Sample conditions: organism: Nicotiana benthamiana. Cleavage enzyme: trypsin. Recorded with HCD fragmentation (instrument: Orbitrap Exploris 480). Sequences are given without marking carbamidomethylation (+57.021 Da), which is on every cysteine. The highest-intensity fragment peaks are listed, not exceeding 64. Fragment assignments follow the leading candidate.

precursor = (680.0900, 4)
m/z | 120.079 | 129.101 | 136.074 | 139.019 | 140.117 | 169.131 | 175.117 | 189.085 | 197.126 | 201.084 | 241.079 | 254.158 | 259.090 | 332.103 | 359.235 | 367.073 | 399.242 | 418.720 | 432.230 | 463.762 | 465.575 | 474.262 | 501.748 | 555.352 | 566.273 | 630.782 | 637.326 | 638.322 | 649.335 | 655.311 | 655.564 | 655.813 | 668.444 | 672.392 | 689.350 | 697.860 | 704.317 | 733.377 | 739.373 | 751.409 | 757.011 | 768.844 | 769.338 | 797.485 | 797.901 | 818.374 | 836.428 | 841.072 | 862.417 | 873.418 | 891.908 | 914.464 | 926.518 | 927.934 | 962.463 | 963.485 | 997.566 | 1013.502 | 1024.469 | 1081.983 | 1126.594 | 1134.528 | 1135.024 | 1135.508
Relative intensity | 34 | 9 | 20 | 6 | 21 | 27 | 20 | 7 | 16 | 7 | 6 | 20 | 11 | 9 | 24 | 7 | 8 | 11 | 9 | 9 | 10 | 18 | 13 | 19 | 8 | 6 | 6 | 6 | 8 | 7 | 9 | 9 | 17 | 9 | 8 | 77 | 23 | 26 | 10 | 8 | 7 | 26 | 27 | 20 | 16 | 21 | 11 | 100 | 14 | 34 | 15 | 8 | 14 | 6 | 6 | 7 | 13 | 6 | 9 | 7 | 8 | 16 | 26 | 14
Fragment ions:
m/z 120.079: imm. F
m/z 136.074: imm. Y
m/z 169.131: a2
m/z 175.117: y1
m/z 197.126: b2
m/z 201.084: internal EA
m/z 241.079: internal EE-H2O
m/z 254.158: internal PR
m/z 259.090: internal EE
m/z 359.235: y3
m/z 474.262: y4
m/z 501.748: y9^2
m/z 566.273: y10^2
m/z 630.782: y11^2
m/z 655.311: y23^4
m/z 655.564: y23^4 isotope
m/z 655.813: y23^4 2nd isotope
m/z 704.317: y12^2
m/z 768.844: y13^2
m/z 818.374: y14^2
m/z 841.072: y22^3
m/z 873.418: y23^3
m/z 891.908: y15^2
m/z 963.485: b17-NH3^2
m/z 1134.528: y20^2
m/z 1135.024: y20^2 isotope
Proposed peptide: VPPRPPGYAFVEFEEARDADDAIR (confident, 99%)
Chemical formula: C122H181N33O38
Monoisotopic mass: 2716.3245 Da
Precursor error: +2.3 ppm
Explained intensity: 52%
Bonds covered: 13 of 23
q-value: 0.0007
Neutral mass: 2716.331 Da
Residues whose order the peaks leave open: P3-R4, P5-A9, A16-D20, A22-I23